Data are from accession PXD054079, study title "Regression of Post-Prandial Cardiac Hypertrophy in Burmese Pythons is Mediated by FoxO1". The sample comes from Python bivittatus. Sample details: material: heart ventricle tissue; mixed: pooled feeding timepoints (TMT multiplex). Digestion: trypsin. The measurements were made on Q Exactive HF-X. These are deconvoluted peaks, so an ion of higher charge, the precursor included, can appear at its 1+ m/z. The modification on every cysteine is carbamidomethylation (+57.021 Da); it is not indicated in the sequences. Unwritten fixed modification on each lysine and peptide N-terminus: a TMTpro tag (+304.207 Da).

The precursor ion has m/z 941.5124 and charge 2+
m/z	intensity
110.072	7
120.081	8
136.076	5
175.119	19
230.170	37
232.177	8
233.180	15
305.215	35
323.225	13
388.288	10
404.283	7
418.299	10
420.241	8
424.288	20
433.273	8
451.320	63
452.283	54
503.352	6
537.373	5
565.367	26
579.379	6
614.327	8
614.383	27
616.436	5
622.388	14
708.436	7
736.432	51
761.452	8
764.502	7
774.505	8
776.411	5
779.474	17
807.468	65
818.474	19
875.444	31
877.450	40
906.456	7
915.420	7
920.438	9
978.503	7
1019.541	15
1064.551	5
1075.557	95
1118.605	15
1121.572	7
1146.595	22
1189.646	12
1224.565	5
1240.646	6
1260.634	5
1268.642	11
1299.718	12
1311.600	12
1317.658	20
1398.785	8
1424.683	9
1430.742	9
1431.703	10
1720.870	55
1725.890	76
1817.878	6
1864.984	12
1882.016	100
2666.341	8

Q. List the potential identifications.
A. FLGNAPCGFYK - 99%

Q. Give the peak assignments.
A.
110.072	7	unknown
120.081	8	immonium F
136.076	5	immonium Y
175.119	19	unknown
230.170	37	unknown
232.177	8	unknown
233.180	15	unknown
305.215	35	tag ion
323.225	13	unknown
388.288	10	unknown
404.283	7	unknown
418.299	10	unknown
420.241	8	unknown
424.288	20	a1
433.273	8	unknown
451.320	63	y1
452.283	54	b1
503.352	6	unknown
537.373	5	a2
565.367	26	b2
579.379	6	unknown
614.327	8	unknown
614.383	27	y2
616.436	5	unknown
622.388	14	b3
708.436	7	a4
736.432	51	b4
761.452	8	y3
764.502	7	unknown
774.505	8	unknown
776.411	5	unknown
779.474	17	a5
807.468	65	b5
818.474	19	y4
875.444	31	unknown
877.450	40	unknown
906.456	7	unknown
915.420	7	unknown
920.438	9	unknown
978.503	7	y5
1019.541	15	unknown
1064.551	5	b7
1075.557	95	y6
1118.605	15	unknown
1121.572	7	b8
1146.595	22	y7
1189.646	12	unknown
1224.565	5	unknown
1240.646	6	a9
1260.634	5	y8
1268.642	11	b9
1299.718	12	unknown
1311.600	12	unknown
1317.658	20	y9
1398.785	8	unknown
1424.683	9	unknown
1430.742	9	y10
1431.703	10	b10
1720.870	55	unknown
1725.890	76	unknown
1817.878	6	unknown
1864.984	12	unknown
1882.016	100	p
2666.341	8	unknown

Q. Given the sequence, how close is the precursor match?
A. The calculated m/z is 941.5125, so the error is -0.1 ppm.

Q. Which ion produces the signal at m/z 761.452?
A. m/z: 761.452 | Ion: y3 | Description: the last 3 residues (FYK), charge 1+

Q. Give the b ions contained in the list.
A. b1, b2, b3, b4, b5, b7, b8, b9 and b10.